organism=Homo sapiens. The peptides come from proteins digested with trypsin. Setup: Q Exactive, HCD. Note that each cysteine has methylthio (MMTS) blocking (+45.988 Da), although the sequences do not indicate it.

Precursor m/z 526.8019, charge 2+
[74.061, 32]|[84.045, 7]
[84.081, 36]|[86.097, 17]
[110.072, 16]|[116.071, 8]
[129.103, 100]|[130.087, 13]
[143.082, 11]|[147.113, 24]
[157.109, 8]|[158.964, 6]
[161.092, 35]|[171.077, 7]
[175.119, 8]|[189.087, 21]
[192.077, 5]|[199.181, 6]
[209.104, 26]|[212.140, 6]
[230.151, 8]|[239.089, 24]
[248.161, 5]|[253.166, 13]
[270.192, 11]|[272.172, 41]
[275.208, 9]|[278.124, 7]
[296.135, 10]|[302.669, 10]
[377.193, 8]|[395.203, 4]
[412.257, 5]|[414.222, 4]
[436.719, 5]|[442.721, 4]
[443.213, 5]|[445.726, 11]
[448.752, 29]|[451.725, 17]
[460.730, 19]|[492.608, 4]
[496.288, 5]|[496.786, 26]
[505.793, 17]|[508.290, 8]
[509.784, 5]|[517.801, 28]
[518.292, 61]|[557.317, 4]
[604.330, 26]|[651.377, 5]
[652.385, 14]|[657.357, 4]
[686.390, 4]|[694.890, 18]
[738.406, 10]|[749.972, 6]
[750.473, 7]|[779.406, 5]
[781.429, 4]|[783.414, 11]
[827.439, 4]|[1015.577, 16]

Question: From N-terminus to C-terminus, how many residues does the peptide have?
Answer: The peptide is 8 residues long.

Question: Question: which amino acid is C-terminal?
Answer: Residue: arginine (R).

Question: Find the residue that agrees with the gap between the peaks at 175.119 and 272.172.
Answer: Gap 97.053: proline (P), residue mass 97.053.

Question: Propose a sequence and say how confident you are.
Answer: LRPEREPR (near certain)

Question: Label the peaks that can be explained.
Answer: y1 175.119, y2 272.172, y4 557.317, y6 783.414, b2 270.192, b4 496.288, b5 652.385, b6 781.429, y1-H2O 157.109, b2-NH3 253.166, prec-H2O++ 517.801, prec-NH3++ 518.292, immonium E-H2O 84.045, immonium L/I 86.097